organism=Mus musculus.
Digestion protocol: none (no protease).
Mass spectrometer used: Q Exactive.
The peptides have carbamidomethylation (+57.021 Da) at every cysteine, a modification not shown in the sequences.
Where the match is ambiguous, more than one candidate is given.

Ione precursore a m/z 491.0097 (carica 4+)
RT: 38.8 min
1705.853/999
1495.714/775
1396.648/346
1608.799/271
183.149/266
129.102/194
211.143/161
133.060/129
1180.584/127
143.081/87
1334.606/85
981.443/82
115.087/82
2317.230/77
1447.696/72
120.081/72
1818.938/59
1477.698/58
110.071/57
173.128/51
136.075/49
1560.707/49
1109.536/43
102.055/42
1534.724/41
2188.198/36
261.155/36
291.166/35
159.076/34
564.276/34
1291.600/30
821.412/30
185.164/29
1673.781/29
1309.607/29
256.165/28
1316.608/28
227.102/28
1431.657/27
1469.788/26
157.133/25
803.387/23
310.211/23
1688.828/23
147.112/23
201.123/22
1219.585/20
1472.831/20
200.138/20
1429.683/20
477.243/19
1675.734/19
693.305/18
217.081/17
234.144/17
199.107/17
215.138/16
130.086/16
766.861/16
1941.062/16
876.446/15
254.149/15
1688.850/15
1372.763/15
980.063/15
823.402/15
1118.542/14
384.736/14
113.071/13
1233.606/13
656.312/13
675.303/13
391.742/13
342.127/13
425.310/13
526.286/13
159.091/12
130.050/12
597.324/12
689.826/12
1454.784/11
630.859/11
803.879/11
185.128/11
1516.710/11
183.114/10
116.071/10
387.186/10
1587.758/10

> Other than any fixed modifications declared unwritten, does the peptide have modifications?
Modifications to report: none.

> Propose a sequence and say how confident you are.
{"AALPIVSEAKCKESWGSK": "99%"}

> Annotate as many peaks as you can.
102.055 E immonium, 115.087 a2, 129.102 y1-18, 130.086 y1-17, 143.081 b2, 147.112 y1, 157.133 internal-AL-28, 159.091 W immonium, 183.149 internal-LP-28, 185.128 internal-AL, 200.138 internal-AK, 211.143 internal-LP, 217.081 internal-SE, 234.144 y2, 256.165 b3, 291.166 y3, 310.211 internal-PIV, 387.186 internal-VSEA, 477.243 y4, 526.286 internal-PIVSE, 564.276 y5, 597.324 internal-PIVSEA, 675.303 y6-18, 689.826 y12-18^2, 821.412 y7, 981.443 y8, 1109.536 y9, 1180.584 y10, 1291.600 y11-18, 1309.607 y11, 1396.648 y12, 1477.698 y13-18, 1495.714 y13, 1608.799 y14, 1688.828 y15-17, 1705.853 y15, 1818.938 y16

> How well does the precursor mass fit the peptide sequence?
Error +0.5 ppm vs. calculated m/z 491.0095.